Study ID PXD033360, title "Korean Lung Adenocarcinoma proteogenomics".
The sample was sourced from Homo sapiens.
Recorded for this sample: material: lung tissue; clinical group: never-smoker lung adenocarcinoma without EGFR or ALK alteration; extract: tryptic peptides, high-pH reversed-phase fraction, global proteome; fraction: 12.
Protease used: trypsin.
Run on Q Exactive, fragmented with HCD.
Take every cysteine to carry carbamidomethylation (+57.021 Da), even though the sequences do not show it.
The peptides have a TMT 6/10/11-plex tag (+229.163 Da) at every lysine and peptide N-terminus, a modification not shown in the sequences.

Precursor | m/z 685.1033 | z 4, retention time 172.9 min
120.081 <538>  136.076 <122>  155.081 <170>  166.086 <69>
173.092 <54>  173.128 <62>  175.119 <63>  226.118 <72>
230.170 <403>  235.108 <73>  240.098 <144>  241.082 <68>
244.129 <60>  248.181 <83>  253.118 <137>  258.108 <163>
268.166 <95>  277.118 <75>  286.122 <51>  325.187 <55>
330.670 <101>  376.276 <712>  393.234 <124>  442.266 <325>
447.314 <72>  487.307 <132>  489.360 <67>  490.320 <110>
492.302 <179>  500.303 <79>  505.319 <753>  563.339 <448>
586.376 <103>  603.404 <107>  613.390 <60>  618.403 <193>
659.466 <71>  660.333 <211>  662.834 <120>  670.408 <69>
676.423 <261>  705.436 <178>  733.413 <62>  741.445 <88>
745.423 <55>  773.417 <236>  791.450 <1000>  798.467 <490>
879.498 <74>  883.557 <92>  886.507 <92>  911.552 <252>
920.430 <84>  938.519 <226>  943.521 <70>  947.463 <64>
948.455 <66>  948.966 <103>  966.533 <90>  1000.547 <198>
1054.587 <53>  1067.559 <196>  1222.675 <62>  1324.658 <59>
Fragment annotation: 376.28 y1+, 505.32 y2+, 618.40 y3+, 705.44 y4+, 879.50 y6+, 966.53 y7+, 393.23 b1+, 492.30 b2+, 563.34 b3+, 676.42 b4+, 791.45 b5+, 938.52 b6+, 1067.56 b7+, 487.31 y2-H2O+, 155.08 int. AT-H2O, 173.09 int. AT, 226.12 int. ATA-H2O, 244.13 int. ATA, 277.12 int. FE, 120.08 imm. F, 136.08 imm. Y, 230.17 whole tag
Call: YVALDFENEM[Oxidation]ATAASSSSLEK 90%
Modifications: oxidation on M10 | Precursor error: +9.9 ppm | Matched intensity: 56% | Order taken from the database: N8-A14